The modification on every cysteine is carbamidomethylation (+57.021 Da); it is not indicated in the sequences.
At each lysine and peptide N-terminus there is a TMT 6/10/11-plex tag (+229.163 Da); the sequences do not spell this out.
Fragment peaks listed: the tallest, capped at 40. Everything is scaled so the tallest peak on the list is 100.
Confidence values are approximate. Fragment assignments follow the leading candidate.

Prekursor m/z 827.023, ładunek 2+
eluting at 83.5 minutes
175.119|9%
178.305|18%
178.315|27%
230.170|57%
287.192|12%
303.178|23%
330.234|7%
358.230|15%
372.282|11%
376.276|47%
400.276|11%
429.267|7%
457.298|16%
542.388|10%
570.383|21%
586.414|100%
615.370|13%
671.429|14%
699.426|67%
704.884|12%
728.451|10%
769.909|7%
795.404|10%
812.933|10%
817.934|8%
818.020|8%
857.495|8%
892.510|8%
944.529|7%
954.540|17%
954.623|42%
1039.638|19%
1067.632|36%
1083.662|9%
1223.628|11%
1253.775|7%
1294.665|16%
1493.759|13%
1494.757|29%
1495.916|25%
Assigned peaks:
| m/z | ion |
|---|---|
| 376.276 | y1 +K |
| 586.414 | y3 +PI |
| 954.623 | y7 |
| 1083.662 | y8 +E |
| 1253.775 | y10 +GL |
| 287.192 | b1 +G |
| 400.276 | b2 +L |
| 457.298 | b3 +G |
| 570.383 | b4 +L |
| 699.426 | b5 +E |
| 954.540 | b8 +PTG |
| 1067.632 | b9 +I |
| 372.282 | a2 |
| 542.388 | a4 |
| 671.429 | a5 |
| 1039.638 | a9 |
| 818.020 | precursor-H2O²⁺ |
| 230.170 | whole tag |
Likeliest peptide: GLGLEPTGIPIK
Certainty: 99%
Formula: C71[13C]8H135N15[15N]2O20
Intensity explained: 63%
Cleavages seen: 8 of 11
Precursor neutral mass: 1652.031 Da
Order taken from the database: P6-G8, P10-I11
Another precursor seems to contribute: QASVLESYLEQR, charge 2, m/z 826.45; its peaks: y1 175.119, y2 303.178, b2 429.267, b4 615.370, b5 728.451, y6 795.404, b6 857.495, b7 944.529, y10 1223.628, y11 1294.665

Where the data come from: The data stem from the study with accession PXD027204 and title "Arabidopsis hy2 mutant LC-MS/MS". Derived from Arabidopsis thaliana. Recorded for this sample: strain: Col-4; material: seedlings; genotype: wild type; medium: half-strength Murashige and Skoog, 1% sucrose, agar; fraction: 5. The sample was digested using trypsin. MS2 spectra: HCD, acquired on Orbitrap Fusion Lumos.